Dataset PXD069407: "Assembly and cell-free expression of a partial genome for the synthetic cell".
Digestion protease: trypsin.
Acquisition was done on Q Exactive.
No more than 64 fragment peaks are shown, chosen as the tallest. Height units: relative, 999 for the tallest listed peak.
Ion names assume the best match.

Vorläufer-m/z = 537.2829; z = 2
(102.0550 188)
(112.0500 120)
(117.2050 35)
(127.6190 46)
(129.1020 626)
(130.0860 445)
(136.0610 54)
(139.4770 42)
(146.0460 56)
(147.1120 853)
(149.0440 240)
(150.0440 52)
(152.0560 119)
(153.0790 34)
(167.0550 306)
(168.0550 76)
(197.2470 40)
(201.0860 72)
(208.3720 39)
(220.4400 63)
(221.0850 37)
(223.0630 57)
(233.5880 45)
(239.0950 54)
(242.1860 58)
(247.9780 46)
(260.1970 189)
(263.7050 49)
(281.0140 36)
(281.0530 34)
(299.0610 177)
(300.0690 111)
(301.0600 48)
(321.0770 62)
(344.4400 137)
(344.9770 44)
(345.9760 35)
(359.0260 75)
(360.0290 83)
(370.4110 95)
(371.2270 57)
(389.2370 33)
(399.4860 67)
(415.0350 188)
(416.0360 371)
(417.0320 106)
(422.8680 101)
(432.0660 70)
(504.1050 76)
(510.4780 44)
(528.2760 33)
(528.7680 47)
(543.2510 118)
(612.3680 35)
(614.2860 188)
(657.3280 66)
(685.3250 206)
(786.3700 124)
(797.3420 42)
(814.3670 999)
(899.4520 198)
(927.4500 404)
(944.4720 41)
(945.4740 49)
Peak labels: 147.11 y_1, 260.20 y_2, 389.24 y_3, 543.25 b_4, 614.29 b_5, 685.33 b_6, 814.37 b_7, 927.45 b_8, 129.10 y_1-H2O, 130.09 y_1-NH3, 242.19 y_2-H2O, 371.23 y_3-H2O, 899.45 y_8-H2O, 797.34 b_7-NH3, 657.33 a_6, 786.37 a_7, 528.28 prec-H2O++, 528.77 prec-NH3++, 201.09 int. EA, 102.06 immonium E
Peptide call: REQEAAELK, probability 0.99
Modifications: none
Molecular formula: C44H76N14O17
Monoisotopic mass: 1072.5513 Da
Error: -0.0 ppm
Intensity explained: 57%
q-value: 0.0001
Protein: Translation initiation factor IF-2 (infB, P0A706)
Location: 176-184
Order taken from the database: R1-E4